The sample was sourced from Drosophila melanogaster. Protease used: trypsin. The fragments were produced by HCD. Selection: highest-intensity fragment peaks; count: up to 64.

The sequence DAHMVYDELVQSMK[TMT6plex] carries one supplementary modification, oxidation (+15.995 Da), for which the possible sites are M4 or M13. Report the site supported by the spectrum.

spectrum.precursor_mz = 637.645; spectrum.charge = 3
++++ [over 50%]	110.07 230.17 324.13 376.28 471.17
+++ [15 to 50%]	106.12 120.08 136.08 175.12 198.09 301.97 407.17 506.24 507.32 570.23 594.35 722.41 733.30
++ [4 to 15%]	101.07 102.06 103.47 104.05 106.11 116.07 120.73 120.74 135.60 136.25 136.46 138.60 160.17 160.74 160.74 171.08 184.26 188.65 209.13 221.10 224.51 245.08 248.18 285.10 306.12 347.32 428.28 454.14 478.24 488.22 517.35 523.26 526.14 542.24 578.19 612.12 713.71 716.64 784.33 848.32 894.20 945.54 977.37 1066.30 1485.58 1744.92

Placement on M4 fits b_4 at 471.17, y_2 at 507.32 and y_3 at 594.35; placement on M13 does not. The modified site is M4, giving DAHM[Oxidation]VYDELVQSMK[TMT6plex].

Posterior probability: 0.99
Interpreted peaks:
324.13 b_3
376.28 y_1
230.17 intact tag
110.07 imm. H
471.17 b_4
594.35 y_3
507.32 y_2
136.08 imm. Y
570.23 b_5
407.17 b_4-CH4SO
506.24 b_5-CH4SO
722.41 y_4
733.30 b_6
104.05 imm. M
245.08 int DE
542.24 a_5
101.07 imm. Q
977.37 b_8
285.10 int HM[Oxidation]
784.33 b_7-CH4SO
306.12 b_3-H2O
848.32 b_7
102.06 imm. E